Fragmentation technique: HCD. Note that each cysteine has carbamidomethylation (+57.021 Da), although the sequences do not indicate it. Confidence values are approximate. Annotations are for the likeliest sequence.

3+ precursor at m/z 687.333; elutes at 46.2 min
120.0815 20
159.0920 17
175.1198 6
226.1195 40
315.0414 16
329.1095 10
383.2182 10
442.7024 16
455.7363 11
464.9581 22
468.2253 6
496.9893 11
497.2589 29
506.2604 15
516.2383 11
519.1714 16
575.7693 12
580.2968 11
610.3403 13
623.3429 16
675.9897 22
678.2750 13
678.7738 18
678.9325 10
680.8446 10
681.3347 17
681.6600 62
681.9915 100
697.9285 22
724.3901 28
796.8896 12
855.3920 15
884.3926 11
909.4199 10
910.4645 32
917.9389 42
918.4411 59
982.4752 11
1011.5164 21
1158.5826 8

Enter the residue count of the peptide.
Its length is 17 residues.

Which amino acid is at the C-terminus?
R, arginine.

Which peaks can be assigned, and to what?
681.9915: parent-NH3+++ iso1, 681.6600: parent-NH3+++, 918.4411: y15++ iso1, 917.9389: y15++, 226.1195: b2+, 910.4645: y7+, 497.2589: y4+, 724.3901: y6+, 1011.5164: y8+, 120.0815: imm(F), 159.0920: imm(W), 681.3347: parent-H2O+++, 506.2604: y8++, 610.3403: y5+, 796.8896: y13++, 884.3926: b8-H2O+, 455.7363: y7++, 383.2182: y3+, 680.8446: y11++, 909.4199: y15-NH3++, 1158.5826: y9+, 468.2253: b4+, 175.1198: y1+

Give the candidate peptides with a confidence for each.
1. PQNQTMTTFTWNINHAR (99%)

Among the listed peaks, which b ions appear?
b2 and b4.